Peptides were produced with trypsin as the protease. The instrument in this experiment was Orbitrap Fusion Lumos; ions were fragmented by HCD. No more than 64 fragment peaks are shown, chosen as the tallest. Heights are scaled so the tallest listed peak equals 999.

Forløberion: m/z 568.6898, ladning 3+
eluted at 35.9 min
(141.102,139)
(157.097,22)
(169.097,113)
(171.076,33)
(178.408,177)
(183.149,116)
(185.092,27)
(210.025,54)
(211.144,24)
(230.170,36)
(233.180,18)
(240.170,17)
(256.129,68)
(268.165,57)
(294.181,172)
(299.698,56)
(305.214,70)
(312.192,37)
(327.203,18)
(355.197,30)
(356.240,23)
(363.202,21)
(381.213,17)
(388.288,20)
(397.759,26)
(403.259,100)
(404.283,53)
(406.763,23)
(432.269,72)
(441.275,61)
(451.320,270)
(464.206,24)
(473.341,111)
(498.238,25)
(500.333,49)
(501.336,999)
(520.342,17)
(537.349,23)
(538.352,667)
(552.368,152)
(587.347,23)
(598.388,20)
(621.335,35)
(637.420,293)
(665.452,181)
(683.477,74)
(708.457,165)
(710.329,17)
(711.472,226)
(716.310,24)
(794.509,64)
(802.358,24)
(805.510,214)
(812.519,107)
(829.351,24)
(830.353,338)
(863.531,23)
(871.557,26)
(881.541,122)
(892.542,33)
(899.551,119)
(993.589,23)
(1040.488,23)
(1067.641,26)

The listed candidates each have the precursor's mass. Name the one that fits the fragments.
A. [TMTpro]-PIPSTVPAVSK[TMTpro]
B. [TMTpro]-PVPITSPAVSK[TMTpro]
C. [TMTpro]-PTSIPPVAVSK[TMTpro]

The answer is [TMTpro]-PVPITSPAVSK[TMTpro], option B. The number of matched b and y ions is 8 for A, 14 for B and 5 for C.

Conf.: 99%
Assignments: 141.10 int PA-CO; 157.10 int SP-CO; 169.10 int PA; 183.15 int PI-CO; 185.09 int SP; 211.14 int PI; 256.13 int SPA; 268.17 int PAV; 294.18 int PIT-H2O; 305.21 intact tag; 312.19 int PIT; 355.20 int SPAV; 403.26 y5++; 451.32 y1; 473.34 a2; 501.34 b2; 520.34 y2-H2O; 538.35 y2; 598.39 b3; 637.42 y3; 683.48 a4; 708.46 y4; 711.47 b4; 794.51 b5-H2O; 805.51 y5; 812.52 b5; 871.56 a6; 881.54 b6-H2O; 892.54 y6; 899.55 b6; 993.59 y7; 1067.64 b8